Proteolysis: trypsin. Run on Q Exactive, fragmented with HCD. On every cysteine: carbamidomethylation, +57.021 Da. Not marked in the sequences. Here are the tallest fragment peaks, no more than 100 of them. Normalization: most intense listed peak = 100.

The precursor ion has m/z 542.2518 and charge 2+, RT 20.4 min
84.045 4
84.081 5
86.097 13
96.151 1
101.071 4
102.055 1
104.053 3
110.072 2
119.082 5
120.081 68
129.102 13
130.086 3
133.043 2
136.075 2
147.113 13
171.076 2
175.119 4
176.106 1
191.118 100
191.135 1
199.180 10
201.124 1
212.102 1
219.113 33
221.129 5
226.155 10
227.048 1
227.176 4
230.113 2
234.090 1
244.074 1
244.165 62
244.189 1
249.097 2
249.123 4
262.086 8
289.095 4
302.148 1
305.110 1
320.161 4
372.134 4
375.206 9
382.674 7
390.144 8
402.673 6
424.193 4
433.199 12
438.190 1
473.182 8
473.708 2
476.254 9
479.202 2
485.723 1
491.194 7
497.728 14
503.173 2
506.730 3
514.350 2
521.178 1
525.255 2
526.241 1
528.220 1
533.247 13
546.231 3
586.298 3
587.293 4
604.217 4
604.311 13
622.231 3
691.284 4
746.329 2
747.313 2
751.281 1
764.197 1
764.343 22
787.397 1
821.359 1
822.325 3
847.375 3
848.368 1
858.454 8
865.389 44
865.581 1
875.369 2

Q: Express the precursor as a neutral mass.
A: That works out to 1082.489 Da: (m/z − 1.00728) × 2.

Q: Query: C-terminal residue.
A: It is lysine (K).

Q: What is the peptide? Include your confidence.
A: AFTCQTMPK (very strong)

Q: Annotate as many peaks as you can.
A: a2 at 191.118, immonium F at 120.081, y2 at 244.165, y7 at 865.389, b2 at 219.113, y6 at 764.343, y8-H2O²⁺ at 497.728, y1-H2O at 129.102, y5 at 604.311, y1 at 147.113, parent-H2O²⁺ at 533.247, y7²⁺ at 433.199, y2-H2O at 226.155, y4 at 476.254, y3 at 375.206, internal TCQ at 390.144, internal TC at 262.086, y6²⁺ at 382.674, internal TCQT at 491.194, internal FT-CO at 221.129, immonium K-NH3 at 84.081, immonium Q-NH3 at 84.045, internal FT at 249.123, immonium Q at 101.071, internal TCQ-H2O at 372.134, b3 at 320.161, b6-H2O at 691.284, internal CQ at 289.095, y7-H2O²⁺ at 424.193, immonium M at 104.053, y1-NH3 at 130.086, b7-H2O at 822.325, y8²⁺ at 506.730, y5-H2O at 586.298, y7-H2O at 847.375, internal QT at 230.113, immonium C(cam) at 133.043, y6-H2O at 746.329, y6-NH3 at 747.313, internal TC-H2O at 244.074, y7-NH3 at 848.368, internal TC-CO at 234.090, b3-H2O at 302.148, internal QT-H2O at 212.102

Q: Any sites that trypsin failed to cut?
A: Zero.

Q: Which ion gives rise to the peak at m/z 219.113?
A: The peak at m/z 219.113 comes from b2, that is, the first 2 residues (AF), charge 1+.

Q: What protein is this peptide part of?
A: Uncharacterized protein (PSYICH_LOCUS2975, A0A9P0CKX7), residues 180 to 188.

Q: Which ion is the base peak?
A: Assignment for m/z 191.118: a2, i.e. the first 2 residues (AF), charge 1+, minus CO.